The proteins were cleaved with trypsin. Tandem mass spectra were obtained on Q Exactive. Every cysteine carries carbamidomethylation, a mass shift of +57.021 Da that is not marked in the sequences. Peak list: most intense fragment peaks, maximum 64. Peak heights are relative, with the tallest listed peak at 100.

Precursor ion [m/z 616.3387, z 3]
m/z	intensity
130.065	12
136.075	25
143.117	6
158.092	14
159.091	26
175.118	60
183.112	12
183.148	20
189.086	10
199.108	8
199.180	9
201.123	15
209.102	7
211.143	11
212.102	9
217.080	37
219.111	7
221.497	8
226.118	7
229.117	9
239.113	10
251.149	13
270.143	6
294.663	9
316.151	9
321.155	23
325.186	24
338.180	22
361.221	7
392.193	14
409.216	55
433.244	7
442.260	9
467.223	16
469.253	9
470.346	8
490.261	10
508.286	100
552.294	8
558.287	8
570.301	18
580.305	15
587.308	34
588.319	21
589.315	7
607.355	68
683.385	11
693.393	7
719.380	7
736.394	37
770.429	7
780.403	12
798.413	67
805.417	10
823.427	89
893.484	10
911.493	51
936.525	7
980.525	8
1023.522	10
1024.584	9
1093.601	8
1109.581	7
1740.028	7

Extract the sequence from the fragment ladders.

Precursor m/z = 616.3387, charge = 3+, neutral mass = 1845.994 Da.

In the y series, reading runs from the C-terminus and begins at water plus a proton (19.018):
y1 175.118: +156.100 = R
y2 338.180: +163.062 = Y
y3 409.216: +71.036 = A
y4 508.286: +99.070 = V
y5 607.355: +99.069 = V
y6 736.394: +129.039 = E
y7 823.427: +87.033 = S
Last y ion to MH+: 1023.57 = a gap, not read here

b ions: N-terminus first, starting mass one proton (1.007):
b2 219.111: +218.104 = a gap (could be A + F, in either order)
b4 469.253: +250.142 = a gap (could be H + L/I, in either order)
b5 570.301: +101.048 = T
b6 683.385: +113.084 = L/I
b7 798.413: +115.028 = D
b8 911.493: +113.080 = L/I
b9 1024.584: +113.091 = L/I

Reading, N- to C-terminus: [218.104 Da][250.142 Da]TLDLLSEVVAYR (unresolved stretches are given as masses). Read L as L or I.

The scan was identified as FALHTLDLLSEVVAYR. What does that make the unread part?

218.104 Da is FA, whose residues add up to 218.106.
250.142 Da is LH, whose residues add up to 250.143.
The whole peptide comes to 1845.999 Da, against 1845.994 measured.

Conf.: 99%
Ions assigned: 136.075 (imm Y) | 158.092 (y1-NH3) | 175.118 (y1) | 183.112 (internal-LS-H2O) | 189.086 (internal-SE-CO) | 201.123 (internal-LS) | 217.080 (internal-SE) | 219.111 (b2) | 229.117 (internal-LD) | 239.113 (internal-HT) | 251.149 (internal-LH) | 316.151 (internal-SEV) | 321.155 (y2-NH3) | 338.180 (y2) | 392.193 (y3-NH3) | 409.216 (y3) | 433.244 (internal-VVAY) | 467.223 (internal-HTLD) | 469.253 (b4) | 508.286 (y4) | 552.294 (b5-H2O) | 570.301 (b5) | 607.355 (y5) | 683.385 (b6) | 736.394 (y6) | 780.403 (b7-H2O) | 798.413 (b7) | 805.417 (y7-H2O) | 823.427 (y7) | 893.484 (b8-H2O) | 911.493 (b8) | 1024.584 (b9) | 1093.601 (b10-H2O)